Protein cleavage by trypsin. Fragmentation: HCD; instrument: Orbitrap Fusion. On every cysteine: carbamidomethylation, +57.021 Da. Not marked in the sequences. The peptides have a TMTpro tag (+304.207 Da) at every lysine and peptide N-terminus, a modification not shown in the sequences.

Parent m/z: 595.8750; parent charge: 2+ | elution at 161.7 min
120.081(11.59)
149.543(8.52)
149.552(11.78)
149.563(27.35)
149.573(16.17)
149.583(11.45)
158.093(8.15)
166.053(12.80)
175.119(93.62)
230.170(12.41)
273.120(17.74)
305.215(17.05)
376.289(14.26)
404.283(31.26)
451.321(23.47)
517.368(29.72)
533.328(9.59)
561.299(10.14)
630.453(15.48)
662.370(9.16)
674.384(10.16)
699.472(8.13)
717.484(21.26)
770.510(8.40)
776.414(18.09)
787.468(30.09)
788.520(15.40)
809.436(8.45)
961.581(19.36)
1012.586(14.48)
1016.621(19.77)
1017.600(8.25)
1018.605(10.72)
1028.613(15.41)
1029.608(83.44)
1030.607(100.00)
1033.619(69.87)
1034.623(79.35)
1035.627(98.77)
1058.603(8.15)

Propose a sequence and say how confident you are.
{"VLLSALDR": "confident, 99%"}

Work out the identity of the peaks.
175.12 = y1+, 404.28 = b1+, 787.47 = y7+, 517.37 = b2+, 717.48 = b4+, 273.12 = y2-NH3+, 305.22 = intact tag, 630.45 = b3+, 788.52 = b5+, 376.29 = a1+, 674.38 = y6+, 561.30 = y5+, 770.51 = b5-H2O+, 158.09 = y1-NH3+, 699.47 = b4-H2O+

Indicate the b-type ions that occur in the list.
b1, b2, b3, b4 and b5.